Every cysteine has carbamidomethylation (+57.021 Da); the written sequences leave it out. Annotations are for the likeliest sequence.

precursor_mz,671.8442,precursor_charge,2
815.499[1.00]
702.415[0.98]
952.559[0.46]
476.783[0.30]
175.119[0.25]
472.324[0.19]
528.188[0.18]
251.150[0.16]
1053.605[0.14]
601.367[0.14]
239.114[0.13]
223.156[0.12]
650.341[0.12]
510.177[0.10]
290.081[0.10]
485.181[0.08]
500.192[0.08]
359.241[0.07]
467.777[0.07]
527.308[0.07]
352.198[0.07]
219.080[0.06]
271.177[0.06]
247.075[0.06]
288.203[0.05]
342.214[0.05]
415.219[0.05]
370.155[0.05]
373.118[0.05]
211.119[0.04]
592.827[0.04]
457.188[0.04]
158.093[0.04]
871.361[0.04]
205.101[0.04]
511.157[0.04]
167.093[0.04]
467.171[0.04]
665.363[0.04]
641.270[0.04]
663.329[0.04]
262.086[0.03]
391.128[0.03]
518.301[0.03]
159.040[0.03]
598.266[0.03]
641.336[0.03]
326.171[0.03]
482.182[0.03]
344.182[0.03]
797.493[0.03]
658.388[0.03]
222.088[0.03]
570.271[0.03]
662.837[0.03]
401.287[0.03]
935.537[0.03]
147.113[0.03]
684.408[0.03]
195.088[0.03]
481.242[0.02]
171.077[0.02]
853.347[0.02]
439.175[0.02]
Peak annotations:
y1: 175.119
y2: 288.203
y3: 359.241
y4: 472.324
y5: 601.367
y6: 702.415
y7: 815.499
y8: 952.559
y8^2+: 476.783
y9: 1053.605
y9^2+: 527.308
y10^2+: 592.827
b1: 159.040
b2: 290.081
b3: 391.128
b4: 528.188
b5: 641.270
b7: 871.361
y1-17: 158.093
y2-17: 271.177
y3-17: 342.214
y6-18: 684.408
y7-18: 797.493
y8-17: 935.537
y8-18^2+: 467.777
y9-18^2+: 518.301
b3-18: 373.118
b4-18: 510.177
b7-18: 853.347
a2: 262.086
a4: 500.192
precursor-18^2+: 662.837
precursor-17^2+: 663.329
int. TH-28: 211.119
int. HL-28: 223.156
int. TH: 239.114
int. HL: 251.150
int. LTE-18: 326.171
int. LTE: 344.182
int. THL: 352.198
int. MTH: 370.155
int. TELA: 415.219
int. HLTE: 481.242
Best hit: (carb)-DMTHLTELALR
P(correct): 99%
Theoretical neutral mass: 1341.6711 Da
Cleavages seen: 10 of 10
Protein match: VPS35 endosomal protein-sorting factor-like (VPS35L, Q7Z3J2)

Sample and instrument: The sample originates from Homo sapiens. Sample conditions: clinical group: histologically normal; time: adult; material: CD4+ T cells; extract: basic reversed-phase peptide fractionation; method: basic reversed-phase fractionation, LTQ Orbitrap Elite; fraction: 12. Fragmentation was done with HCD.